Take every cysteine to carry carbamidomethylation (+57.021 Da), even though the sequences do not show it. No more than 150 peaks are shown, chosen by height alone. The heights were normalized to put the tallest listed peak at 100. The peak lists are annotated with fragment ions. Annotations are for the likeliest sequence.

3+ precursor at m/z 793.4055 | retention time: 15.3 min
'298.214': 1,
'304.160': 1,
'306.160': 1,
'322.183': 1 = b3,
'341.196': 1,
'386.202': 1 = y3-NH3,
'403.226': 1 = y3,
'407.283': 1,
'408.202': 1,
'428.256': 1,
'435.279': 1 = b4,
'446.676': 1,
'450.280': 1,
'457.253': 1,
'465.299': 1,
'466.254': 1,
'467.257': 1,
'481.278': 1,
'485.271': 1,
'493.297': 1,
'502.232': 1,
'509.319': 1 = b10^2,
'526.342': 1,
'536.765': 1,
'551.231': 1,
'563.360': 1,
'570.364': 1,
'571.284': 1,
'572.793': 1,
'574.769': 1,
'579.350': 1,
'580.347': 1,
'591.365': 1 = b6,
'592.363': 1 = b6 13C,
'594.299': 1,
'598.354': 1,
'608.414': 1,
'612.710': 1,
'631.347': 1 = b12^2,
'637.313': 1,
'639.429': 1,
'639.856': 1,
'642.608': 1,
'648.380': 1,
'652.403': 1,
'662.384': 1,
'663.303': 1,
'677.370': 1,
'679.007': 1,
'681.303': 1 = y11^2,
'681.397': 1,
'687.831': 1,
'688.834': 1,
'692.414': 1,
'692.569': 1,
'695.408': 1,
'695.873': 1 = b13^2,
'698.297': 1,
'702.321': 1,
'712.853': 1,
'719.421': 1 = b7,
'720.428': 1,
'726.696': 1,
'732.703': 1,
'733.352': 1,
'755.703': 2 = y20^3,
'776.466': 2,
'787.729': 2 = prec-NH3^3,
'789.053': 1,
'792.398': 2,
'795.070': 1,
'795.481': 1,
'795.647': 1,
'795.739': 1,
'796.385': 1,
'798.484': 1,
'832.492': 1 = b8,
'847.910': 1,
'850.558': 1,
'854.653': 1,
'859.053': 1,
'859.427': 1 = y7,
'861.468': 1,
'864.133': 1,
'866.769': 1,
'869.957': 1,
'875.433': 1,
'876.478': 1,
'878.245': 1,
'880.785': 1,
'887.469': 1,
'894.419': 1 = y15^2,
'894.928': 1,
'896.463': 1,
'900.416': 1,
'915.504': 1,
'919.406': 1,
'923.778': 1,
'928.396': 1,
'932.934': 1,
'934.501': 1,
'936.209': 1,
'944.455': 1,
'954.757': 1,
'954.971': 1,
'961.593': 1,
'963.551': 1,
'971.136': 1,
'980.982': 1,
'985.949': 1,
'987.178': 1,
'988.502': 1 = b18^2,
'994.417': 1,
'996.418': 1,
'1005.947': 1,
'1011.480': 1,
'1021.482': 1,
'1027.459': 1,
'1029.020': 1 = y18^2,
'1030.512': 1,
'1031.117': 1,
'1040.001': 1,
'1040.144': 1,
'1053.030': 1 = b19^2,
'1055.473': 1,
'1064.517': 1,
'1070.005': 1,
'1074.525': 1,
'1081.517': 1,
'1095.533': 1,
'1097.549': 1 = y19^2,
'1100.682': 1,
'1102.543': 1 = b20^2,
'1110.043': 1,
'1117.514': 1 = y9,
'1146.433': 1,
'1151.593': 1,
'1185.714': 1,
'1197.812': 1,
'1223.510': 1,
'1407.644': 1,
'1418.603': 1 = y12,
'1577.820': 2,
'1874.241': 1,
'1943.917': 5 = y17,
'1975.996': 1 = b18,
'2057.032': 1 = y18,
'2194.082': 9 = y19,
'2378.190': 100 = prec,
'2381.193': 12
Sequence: LAHLGVQIKGEDEEDNNLEVR
How sure: 60%

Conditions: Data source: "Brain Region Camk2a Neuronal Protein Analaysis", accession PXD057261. Species: Mus musculus. Experimental condition: extract: BONCAT-labelled protein enrichment (DBCO beads). Cleavage enzyme: trypsin. Acquisition was done on timsTOF Pro.